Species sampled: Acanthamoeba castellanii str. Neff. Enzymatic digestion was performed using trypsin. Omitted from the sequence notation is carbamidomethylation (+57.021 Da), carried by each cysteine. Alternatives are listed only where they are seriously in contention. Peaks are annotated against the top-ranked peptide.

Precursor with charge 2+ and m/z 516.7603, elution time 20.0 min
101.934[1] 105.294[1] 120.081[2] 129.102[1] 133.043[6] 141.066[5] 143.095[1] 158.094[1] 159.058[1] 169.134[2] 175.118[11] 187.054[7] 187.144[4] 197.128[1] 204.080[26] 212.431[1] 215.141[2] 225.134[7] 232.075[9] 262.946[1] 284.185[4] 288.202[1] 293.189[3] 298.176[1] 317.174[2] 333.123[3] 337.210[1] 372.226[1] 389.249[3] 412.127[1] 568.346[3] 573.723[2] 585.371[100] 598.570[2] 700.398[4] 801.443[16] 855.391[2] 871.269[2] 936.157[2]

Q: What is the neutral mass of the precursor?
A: Mass (neutral) 1031.506 Da, computed as (m/z − 1.00728) × 2.

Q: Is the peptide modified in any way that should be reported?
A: No modifications to list.

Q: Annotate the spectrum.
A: a1 (133.043), y1-NH3 (158.094), int PV-CO (169.134), y1 (175.118), int PV (197.128), a2 (204.080), b2 (232.075), y5-H2O 2+ (284.185), y2 (288.202), y5 2+ (293.189), int PVT (298.176), b3 (333.123), y3-NH3 (372.226), y3 (389.249), y5-NH3 (568.346), y5 (585.371), y6 (700.398), y7 (801.443)

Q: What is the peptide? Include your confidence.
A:
1. CATDPVTLR 0.99

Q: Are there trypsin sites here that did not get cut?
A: It has none.

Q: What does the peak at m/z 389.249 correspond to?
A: The peak at m/z 389.249 is the ion y3, which here means the last 3 residues (TLR), charge 1+.